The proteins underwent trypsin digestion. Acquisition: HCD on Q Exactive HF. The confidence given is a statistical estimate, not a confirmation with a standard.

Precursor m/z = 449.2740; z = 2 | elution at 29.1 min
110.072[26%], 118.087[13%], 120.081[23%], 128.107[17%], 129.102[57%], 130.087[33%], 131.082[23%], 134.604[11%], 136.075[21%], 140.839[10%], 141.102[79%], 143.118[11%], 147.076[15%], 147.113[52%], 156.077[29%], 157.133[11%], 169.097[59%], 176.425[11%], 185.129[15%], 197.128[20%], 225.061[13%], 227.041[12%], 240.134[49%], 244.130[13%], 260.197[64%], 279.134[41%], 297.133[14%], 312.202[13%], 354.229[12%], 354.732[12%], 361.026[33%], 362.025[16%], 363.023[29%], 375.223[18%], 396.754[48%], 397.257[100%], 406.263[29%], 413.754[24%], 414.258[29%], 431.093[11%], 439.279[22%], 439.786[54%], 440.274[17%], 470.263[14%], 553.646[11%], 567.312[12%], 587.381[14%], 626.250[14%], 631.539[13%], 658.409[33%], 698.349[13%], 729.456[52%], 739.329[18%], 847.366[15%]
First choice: APAAIVDLK - very strong, 99%
Modifications: none
Monoisotopic mass: 896.5331 Da
Mass error: +0.4 ppm
Bond coverage: 7 of 8
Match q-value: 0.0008
Measured neutral mass: 896.533 Da
Order not fixed by the main ion series: I5-V6
Interpreted peaks: 129.10 is y1-H2O | 130.09 is y1-NH3 | 141.10 is a2 | 147.11 is y1 | 169.10 is b2 | 240.13 is b3 | 260.20 is y2 | 375.22 is y3 | 413.75 is y8²⁺ | 440.27 is parent-H2O²⁺ | 567.31 is internal-PAAIVD | 587.38 is y5 | 658.41 is y6 | 729.46 is y7